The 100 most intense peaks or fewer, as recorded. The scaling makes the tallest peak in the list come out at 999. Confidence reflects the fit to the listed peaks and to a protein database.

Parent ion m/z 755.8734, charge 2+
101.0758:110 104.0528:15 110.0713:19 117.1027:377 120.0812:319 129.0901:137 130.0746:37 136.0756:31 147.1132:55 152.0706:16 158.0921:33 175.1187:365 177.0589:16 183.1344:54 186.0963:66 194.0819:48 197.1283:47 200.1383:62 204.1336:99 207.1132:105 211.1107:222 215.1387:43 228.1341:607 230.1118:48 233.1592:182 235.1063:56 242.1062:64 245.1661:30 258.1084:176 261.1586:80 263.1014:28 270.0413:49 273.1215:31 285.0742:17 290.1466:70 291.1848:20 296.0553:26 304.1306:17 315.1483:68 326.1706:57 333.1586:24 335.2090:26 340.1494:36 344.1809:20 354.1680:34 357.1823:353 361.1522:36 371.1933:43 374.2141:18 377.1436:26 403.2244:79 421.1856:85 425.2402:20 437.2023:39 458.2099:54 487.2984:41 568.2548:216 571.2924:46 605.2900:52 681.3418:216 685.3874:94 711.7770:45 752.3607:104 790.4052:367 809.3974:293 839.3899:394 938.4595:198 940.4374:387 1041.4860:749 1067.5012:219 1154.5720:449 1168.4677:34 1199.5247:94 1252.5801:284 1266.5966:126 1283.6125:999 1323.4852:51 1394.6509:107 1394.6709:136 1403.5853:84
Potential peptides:
* VQELTMQLFMDR: near certain, 99%
Error: +0.2 ppm
Share of listed intensity explained: 56%
Cleavages seen: 10 of 11
Measured neutral mass: 1509.732 Da
Assignments:
ion	m/z
y1 +R	175.1187
y2 +D	290.1466
y3 +M	421.1856
y4 +F	568.2548
y5 +L	681.3418
y6 +Q	809.3974
y7 +M	940.4374
y8 +T	1041.4860
y9 +L	1154.5720
y10 +E	1283.6125
b2 +VQ	228.1341
y1-NH3	158.0921
y2-NH3	273.1215
y10-NH3	1266.5966
y11-NH3	1394.6509
b2-NH3	211.1107
b3-NH3	340.1494
a2	200.1383
internal LT-H2O	197.1283
internal LT	215.1387
internal QE-CO	230.1118
internal QE	258.1084
internal LF	261.1586
internal ELT-H2O	326.1706
internal ELT	344.1809
internal TMQ	361.1522
internal QEL	371.1933
immonium M	104.0528
immonium F	120.0812

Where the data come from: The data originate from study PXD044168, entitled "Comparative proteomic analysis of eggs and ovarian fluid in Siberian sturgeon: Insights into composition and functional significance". In terms of species, the sample is from Acipenser baerii. Proteins were subjected to digestion with trypsin. Acquired on Orbitrap Exploris 480.